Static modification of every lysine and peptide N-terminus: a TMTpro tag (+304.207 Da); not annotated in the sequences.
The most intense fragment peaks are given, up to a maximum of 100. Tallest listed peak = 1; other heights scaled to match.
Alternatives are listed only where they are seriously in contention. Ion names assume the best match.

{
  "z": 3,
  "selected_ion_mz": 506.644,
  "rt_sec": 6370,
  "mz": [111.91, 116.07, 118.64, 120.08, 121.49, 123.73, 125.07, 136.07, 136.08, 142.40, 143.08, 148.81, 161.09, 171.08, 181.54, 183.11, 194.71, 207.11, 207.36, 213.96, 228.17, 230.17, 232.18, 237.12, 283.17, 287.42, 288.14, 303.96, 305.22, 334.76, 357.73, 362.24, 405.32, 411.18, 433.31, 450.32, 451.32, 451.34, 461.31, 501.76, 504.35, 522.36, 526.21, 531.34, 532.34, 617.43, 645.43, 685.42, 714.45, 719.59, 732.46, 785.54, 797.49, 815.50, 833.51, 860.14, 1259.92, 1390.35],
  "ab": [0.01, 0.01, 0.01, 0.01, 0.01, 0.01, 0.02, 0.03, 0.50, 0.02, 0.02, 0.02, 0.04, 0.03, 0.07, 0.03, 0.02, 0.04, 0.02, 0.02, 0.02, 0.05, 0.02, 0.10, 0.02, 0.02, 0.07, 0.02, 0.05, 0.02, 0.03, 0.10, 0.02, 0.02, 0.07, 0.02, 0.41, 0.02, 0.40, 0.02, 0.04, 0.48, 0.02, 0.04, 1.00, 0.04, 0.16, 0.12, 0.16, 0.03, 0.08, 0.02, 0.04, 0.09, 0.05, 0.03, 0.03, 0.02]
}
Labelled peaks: {"y1": 451.32, "y2": 522.36, "y3": 685.42, "b1": 362.24, "b2": 461.31, "b3": 532.34, "b4": 645.43, "b5": 732.46, "b6": 833.51, "b5-H2O": 714.45, "b6-H2O": 815.50, "a2": 433.31, "a3": 504.35, "a4": 617.43, "immonium Y": 136.08, "intact tag": 305.22}
Peptide candidates:
#1 GVAISTYAK | 99%
Modified residues: only the fixed ones; Elemental formula: C57[13C]14H118N12[15N]4O19; Calculated monoisotopic mass: 1516.9110 Da; Cleavages seen: 8 of 8; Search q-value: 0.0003; Measured neutral mass: 1516.910 Da; Order not fixed by the main ion series: none

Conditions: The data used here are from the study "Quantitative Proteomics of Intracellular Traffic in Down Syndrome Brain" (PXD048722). The origin of the sample is Mus musculus. Sample details: strain: Ts65Dn x B6C3F1 offspring; material: cerebral cortex synaptic fraction; extract: Triton-insoluble synaptic fraction. Protein digestion was performed with trypsin. Spectra from Orbitrap Fusion.